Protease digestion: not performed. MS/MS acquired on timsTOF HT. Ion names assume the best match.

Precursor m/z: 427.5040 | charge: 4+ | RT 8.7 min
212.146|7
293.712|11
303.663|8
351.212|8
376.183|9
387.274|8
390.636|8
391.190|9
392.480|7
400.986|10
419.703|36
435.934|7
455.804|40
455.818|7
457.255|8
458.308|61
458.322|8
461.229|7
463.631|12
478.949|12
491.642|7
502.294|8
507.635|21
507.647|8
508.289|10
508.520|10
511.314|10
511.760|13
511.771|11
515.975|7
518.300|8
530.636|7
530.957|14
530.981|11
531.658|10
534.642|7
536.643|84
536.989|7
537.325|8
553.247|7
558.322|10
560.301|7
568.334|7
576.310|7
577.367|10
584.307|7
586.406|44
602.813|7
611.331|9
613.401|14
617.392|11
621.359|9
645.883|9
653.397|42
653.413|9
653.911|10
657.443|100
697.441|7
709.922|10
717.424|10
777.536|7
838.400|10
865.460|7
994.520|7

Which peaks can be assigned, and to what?
387.27 y3 +LVR; 458.31 y4 +A; 586.41 y5 +K; 657.44 y6 +A; 653.40 y12++; 435.93 y12+++; 717.42 y13++ +Q; 507.64 y14+++ +S; 536.64 y15+++ +S

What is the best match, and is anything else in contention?
VSSQHRGQGIAKALVR
Confidence in the match: 0.99

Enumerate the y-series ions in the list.
y3, y4, y5, y6, y12, y13, y14 and y15.

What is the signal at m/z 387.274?
The peak at m/z 387.274 belongs to y3, i.e. the last 3 residues (LVR), charge 1+.